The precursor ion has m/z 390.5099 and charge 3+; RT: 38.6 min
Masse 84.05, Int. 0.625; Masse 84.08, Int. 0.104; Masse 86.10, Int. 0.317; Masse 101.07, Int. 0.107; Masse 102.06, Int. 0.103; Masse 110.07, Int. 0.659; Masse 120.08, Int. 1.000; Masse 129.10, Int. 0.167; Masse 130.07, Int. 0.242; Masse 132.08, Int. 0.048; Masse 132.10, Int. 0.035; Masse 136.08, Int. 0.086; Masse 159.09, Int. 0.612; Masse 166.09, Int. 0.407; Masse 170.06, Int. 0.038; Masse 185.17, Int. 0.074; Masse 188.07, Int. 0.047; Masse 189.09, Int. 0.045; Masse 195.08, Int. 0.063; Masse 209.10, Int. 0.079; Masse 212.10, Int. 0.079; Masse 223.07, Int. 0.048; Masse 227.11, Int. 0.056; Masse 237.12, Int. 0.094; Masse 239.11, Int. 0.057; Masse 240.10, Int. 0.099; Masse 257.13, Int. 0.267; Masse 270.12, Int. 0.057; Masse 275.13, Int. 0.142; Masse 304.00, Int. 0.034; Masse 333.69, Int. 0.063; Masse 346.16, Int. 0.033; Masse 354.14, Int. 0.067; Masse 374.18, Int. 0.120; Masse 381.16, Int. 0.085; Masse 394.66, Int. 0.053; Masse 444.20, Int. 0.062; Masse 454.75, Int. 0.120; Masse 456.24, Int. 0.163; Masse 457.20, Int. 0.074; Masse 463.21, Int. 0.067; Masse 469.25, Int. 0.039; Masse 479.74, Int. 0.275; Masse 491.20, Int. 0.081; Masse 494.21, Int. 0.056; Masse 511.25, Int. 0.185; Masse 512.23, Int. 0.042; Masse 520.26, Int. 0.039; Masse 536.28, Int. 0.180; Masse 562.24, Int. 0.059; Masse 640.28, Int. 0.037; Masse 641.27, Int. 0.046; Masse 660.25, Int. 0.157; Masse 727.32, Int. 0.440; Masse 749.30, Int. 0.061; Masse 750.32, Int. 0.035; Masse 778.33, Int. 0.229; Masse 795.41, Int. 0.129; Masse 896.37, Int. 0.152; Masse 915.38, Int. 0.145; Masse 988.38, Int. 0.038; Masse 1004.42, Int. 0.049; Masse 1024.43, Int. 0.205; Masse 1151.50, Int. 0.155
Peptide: QQWSEHHAF
Chance of being right: 99%
Alternatives: none close
Mods: none
Formula: C53H68N16O15
Theoretical neutral mass: 1168.5050 Da
Backbone bonds with an ion: 6 of 8
Organism: Homo sapiens
Observed mass: 1168.508 Da
Fragment annotation:
imm E-H2O: 84.05
a1: 101.07
imm E: 102.06
imm H: 110.07
imm F: 120.08
imm W: 159.09
y1: 166.09
internal-HA: 209.10
y2: 237.12
b2-H2O: 239.11
b2-NH3: 240.10
b2: 257.13
internal-HH: 275.13
internal-SEH: 354.14
y3: 374.18
y7++: 457.20
internal-SEHH: 491.20
b8-NH3++: 494.21
b4-H2O: 512.23
y5: 640.28
b5-H2O: 641.27
y6: 727.32
b6-H2O: 778.33
b7-H2O: 915.38
y8-NH3: 1024.43

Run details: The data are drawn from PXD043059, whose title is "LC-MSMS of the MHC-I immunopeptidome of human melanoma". Species sampled: Homo sapiens. Sample details: extract: MHC class I immunoprecipitated peptides. Enzyme: none (no digestion step). The instrument used was orbitrap.